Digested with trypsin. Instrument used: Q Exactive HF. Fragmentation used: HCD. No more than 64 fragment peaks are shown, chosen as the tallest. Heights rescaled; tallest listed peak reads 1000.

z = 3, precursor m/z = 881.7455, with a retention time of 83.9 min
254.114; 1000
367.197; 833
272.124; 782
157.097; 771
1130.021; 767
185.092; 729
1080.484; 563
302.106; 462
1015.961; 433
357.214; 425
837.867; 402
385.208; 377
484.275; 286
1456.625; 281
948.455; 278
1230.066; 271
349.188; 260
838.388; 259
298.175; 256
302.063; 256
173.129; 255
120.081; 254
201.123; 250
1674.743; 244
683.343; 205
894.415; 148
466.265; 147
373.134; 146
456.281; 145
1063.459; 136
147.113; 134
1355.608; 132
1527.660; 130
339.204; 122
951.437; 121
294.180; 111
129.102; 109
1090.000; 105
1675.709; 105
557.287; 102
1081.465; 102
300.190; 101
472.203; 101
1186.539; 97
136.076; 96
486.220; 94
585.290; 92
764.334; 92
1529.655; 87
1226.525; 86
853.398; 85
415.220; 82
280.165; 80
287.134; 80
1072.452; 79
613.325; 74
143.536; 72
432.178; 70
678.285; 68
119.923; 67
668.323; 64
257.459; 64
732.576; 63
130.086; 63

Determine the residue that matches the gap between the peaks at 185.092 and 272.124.
The separation is 87.032, consistent with serine (S) at residue mass 87.032.

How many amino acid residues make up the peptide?
Residue count: 23.

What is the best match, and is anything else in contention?
SPSIVEENIFATEYDHQSQSSFK - 99%

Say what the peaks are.
immonium F (120.081), y1-H2O (129.102), y1-NH3 (130.086), immonium Y (136.076), y1 (147.113), a2 (157.097), int. SI-CO (173.129), b2 (185.092), int. SI (201.123), b3-H2O (254.114), b3 (272.124), int. PSI-H2O (280.165), y2 (294.180), int. PSI (298.175), int. SIV (300.190), a4 (357.214), b4-H2O (367.197), int. EEN (373.134), b4 (385.208), a5 (456.281), b5-H2O (466.265), int. VEEN (472.203), b5 (484.275), int. EENI (486.220), b6 (613.325), y11++ (678.285), y6 (683.343), y13++ (764.334), y14++ (837.867), b8-H2O (838.388), y15++ (894.415), y8 (948.455), y16++ (951.437), y17++ (1015.961), y18++ (1080.484), y19++ (1130.021), y20++ (1186.539), y10 (1226.525), y21++ (1230.066), y11 (1355.608), y12 (1456.625), y13 (1527.660), y14 (1674.743)